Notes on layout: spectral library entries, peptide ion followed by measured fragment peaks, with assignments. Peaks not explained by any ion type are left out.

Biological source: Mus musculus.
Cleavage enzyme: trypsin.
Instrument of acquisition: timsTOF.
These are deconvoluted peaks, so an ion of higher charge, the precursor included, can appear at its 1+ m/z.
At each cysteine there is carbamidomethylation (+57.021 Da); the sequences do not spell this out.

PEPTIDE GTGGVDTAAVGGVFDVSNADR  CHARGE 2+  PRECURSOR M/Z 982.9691
1593.751 200 <y16>
1478.725 136 <y15>
1377.675 199 <y14>
1306.639 425 <y13>
1235.602 446 <y12>
1136.534 999 <y11>
1118.517 32 <y11-18>
1079.511 183 <y10>
923.423 200 <y8>
811.396 66 <b10-18>
776.353 70 <y7>
730.335 57 <b9>
712.328 136 <b9-18>
661.328 185 <y6>
659.300 33 <b8>
641.289 89 <b8-18>
570.249 45 <b7-18>
562.257 130 <y5>
487.214 39 <b6>
475.226 26 <y4>
469.202 56 <b6-18>
372.188 42 <b5>
361.187 27 <y3>
359.156 43 <internal-DTAA>
354.177 69 <b5-18>
344.193 75 <a5>
329.147 55 <internal-GGVD>
273.119 66 <b4>
175.119 151 <y1>
Certainty: very high